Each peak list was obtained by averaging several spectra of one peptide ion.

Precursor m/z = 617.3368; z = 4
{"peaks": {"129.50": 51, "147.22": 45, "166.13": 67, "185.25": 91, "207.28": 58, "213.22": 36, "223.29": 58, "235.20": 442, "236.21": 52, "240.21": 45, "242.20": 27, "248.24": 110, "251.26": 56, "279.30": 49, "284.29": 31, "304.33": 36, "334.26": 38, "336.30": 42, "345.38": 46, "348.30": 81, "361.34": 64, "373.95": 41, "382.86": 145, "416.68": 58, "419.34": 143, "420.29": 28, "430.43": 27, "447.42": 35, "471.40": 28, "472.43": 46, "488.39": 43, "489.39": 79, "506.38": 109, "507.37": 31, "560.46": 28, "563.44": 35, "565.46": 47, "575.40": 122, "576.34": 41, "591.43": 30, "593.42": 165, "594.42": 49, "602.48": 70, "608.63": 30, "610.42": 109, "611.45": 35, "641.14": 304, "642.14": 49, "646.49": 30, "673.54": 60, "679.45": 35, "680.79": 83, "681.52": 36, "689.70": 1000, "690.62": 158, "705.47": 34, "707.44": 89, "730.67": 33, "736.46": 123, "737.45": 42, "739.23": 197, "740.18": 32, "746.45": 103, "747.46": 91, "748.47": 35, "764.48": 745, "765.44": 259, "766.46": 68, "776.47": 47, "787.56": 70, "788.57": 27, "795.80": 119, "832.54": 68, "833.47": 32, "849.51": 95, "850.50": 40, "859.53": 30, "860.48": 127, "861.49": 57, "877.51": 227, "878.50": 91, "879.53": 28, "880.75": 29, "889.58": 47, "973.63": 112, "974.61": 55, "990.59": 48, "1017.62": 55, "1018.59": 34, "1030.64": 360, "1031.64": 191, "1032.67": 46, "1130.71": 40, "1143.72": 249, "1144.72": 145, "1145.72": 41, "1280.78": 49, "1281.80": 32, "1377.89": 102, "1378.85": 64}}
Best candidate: RFDSSNGLIVPHIGWNALQITK (confidence 0.99)
Mods: none | Chemical formula: C112H176N32O31 | Cleavages seen: 20 of 21
Labelled peaks:
ion	m/z
y1	147.22
y2	248.24
y3	361.34
y4	489.39
y5	602.48
y6	673.54
y7	787.56
y8	973.63
y9	1030.64
y10	1143.72
y11	1280.78
y11++	641.14
y12	1377.89
y12++	689.70
y13++	739.23
y14++	795.80
y16++	880.75
b2	304.33
b3	419.34
b4	506.38
b5	593.42
b6	707.44
b7	764.48
b7++	382.86
b8	877.51
b9	990.59
y4-H2O	471.40
y4-NH3	472.43
b4-H2O	488.39
b5-H2O	575.40
b7-H2O	746.45
b8-H2O	859.53
b8-NH3	860.48
a7	736.46
a8	849.51
b3 isotope	420.29
b4 isotope	507.37
b5 isotope	594.42
b7 isotope	765.44
y7 isotope	788.57
b8-NH3 isotope	861.49
b8 isotope	878.50
y8 isotope	974.61
y9 isotope	1031.64
y10 isotope	1144.72
y11 isotope	1281.80
y12 isotope	1378.85

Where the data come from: Species sampled: Zea mays. The technique used to fragment the peptides was HCD. The fragment scans are low resolution (about ±0.5 m/z).